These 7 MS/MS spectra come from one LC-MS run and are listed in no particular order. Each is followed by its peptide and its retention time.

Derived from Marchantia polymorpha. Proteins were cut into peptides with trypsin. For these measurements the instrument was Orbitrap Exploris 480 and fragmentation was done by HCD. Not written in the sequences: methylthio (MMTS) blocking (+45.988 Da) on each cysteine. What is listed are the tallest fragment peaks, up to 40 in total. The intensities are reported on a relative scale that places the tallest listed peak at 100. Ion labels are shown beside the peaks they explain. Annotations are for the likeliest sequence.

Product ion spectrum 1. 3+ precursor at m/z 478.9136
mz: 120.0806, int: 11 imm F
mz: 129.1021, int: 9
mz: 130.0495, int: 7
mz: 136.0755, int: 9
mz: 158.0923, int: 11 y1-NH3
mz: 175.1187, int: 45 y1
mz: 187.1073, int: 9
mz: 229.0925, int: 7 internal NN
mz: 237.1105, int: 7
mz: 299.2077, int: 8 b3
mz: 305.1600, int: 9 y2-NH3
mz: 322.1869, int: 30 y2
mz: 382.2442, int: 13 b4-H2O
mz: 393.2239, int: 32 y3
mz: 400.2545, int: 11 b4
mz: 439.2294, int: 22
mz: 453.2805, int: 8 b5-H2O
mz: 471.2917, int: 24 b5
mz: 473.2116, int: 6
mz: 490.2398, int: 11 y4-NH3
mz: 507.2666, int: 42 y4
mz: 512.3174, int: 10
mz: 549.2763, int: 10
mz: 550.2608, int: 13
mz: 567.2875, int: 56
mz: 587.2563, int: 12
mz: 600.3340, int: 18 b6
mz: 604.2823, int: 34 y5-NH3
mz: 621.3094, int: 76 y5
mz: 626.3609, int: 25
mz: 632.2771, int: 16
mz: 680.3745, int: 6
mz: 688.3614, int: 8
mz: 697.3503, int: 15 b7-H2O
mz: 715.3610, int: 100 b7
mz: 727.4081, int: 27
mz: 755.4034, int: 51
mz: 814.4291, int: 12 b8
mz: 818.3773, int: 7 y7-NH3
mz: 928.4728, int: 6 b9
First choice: KGLTAEDVNNAFR, probability 0.99
tR = 58.2 min

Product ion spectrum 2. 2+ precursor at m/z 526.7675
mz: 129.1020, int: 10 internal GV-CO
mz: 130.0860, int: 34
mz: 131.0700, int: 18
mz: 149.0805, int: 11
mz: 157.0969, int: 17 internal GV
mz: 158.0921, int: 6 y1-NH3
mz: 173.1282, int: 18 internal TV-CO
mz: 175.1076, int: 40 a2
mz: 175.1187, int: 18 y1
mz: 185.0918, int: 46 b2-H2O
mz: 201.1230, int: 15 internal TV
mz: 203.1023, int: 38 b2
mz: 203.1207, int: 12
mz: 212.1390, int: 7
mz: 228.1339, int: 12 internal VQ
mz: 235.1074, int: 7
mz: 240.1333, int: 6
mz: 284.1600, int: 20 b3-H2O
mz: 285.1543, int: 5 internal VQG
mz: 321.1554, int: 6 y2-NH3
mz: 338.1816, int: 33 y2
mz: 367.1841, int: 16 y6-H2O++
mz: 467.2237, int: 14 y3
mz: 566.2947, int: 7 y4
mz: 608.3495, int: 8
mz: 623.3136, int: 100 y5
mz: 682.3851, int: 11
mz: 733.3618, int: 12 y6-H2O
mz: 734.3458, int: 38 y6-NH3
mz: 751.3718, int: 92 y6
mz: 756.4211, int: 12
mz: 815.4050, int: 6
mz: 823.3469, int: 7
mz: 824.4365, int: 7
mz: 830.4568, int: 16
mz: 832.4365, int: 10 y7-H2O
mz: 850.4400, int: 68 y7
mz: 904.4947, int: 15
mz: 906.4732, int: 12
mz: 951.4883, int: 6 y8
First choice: TTVQGVEYR, probability 0.90
tR = 39.0 min

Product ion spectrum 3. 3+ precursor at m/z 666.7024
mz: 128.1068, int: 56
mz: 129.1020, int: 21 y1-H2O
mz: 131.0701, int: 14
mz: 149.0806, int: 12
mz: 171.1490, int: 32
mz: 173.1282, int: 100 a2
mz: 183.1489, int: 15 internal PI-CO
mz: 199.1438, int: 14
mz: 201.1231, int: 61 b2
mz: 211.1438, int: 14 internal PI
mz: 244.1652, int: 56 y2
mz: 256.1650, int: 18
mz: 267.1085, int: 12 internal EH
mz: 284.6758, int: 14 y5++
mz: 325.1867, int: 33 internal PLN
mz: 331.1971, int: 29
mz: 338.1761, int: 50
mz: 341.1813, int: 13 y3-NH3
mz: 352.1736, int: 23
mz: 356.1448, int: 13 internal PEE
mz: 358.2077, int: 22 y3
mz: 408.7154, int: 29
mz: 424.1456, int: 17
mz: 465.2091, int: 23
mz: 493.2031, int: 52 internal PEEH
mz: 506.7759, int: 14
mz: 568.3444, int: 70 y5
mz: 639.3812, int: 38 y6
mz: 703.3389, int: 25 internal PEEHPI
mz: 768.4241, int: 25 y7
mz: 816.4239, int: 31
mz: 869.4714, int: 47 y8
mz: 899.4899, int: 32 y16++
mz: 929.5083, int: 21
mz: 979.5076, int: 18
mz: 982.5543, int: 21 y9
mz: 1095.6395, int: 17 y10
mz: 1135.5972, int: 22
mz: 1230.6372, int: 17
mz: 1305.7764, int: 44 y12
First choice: VTPEEHPILLTEAPLNPK, probability 0.99
Probable co-eluting peptide: VVGVALDYSVPSK, 2+, precursor 667.37. Ions: b2 199.1438, b3 256.1650, y3 331.1971, y9 979.5076, y11 1135.5972
tR = 75.3 min

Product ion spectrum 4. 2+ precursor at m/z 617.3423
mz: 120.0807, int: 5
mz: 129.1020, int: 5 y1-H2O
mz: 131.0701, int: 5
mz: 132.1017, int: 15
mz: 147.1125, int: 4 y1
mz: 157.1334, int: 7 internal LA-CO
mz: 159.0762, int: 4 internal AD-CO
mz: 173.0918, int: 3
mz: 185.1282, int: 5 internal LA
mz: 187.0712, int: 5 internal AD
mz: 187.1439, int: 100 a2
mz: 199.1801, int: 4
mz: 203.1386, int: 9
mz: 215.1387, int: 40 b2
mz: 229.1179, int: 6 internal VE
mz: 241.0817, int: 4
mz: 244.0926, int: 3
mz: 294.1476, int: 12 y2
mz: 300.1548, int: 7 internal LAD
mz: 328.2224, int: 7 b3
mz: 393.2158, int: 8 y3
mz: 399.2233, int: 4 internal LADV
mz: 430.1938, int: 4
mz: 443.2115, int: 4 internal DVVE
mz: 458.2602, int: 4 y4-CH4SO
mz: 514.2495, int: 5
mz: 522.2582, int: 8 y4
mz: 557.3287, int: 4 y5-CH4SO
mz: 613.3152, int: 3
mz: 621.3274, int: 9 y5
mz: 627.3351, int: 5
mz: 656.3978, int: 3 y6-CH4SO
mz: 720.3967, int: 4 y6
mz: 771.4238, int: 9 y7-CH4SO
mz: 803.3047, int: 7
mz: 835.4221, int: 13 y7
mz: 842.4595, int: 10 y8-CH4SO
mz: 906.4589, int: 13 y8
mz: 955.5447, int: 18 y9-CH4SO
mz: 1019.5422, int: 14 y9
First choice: TILADVVEVM[Oxidation]K, probability 0.99
tR = 80.8 min

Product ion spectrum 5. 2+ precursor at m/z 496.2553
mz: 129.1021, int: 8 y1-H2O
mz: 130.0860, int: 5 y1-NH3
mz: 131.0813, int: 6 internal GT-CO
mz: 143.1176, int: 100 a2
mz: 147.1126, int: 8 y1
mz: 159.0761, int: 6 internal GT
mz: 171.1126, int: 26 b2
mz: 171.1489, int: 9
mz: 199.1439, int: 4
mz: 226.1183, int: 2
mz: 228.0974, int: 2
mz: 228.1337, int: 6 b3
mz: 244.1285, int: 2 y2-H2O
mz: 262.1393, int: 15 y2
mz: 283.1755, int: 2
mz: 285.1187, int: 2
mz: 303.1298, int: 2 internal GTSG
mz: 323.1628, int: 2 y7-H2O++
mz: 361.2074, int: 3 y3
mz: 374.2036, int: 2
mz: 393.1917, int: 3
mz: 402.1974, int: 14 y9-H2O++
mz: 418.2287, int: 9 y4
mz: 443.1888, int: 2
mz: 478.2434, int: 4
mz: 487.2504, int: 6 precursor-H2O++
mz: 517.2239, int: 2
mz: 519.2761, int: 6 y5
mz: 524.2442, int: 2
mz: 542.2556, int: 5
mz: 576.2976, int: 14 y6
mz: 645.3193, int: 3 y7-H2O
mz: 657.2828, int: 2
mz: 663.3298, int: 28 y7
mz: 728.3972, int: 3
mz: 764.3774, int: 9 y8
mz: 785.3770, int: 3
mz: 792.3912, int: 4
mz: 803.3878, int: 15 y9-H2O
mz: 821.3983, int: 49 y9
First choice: GLGTSGTGVDK, probability 0.99
tR = 27.8 min

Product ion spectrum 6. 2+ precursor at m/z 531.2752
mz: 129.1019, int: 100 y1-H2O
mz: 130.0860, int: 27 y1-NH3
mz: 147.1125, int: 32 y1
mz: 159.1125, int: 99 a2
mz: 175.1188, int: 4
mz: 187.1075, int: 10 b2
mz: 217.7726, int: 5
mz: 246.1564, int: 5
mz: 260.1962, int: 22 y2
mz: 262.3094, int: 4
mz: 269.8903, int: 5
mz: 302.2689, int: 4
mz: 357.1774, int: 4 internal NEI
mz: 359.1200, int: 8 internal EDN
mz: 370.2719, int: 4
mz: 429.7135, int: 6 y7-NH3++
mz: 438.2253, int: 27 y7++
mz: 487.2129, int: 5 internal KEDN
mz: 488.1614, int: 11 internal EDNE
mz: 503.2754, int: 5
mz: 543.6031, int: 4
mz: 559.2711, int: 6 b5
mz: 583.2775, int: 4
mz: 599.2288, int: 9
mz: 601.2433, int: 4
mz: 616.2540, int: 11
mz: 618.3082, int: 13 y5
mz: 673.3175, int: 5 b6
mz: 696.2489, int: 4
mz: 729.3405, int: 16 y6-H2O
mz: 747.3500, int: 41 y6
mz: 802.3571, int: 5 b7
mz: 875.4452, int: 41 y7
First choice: SVKEDNEIK, probability 0.99
tR = 14.5 min

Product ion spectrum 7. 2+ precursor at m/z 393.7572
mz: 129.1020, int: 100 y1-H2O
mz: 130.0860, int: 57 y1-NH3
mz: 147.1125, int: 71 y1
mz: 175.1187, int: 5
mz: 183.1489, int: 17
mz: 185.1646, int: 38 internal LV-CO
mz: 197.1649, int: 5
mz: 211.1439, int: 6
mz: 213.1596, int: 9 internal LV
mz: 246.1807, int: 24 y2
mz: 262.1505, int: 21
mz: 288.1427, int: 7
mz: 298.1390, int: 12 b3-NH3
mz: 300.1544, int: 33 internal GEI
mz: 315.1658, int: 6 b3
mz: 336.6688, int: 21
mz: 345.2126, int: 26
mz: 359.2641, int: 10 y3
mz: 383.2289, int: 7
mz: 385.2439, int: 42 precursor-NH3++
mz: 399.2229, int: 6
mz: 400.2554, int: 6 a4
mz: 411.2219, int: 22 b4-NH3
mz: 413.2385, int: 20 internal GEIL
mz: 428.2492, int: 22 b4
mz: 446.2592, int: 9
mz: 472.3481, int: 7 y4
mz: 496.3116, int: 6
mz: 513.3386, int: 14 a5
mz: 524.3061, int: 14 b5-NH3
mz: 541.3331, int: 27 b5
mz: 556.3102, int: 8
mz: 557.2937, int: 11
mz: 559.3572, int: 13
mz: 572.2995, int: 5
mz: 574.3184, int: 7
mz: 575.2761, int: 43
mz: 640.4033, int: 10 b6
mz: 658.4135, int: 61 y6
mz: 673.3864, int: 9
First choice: KGEILVK, probability 0.99
tR = 21.4 min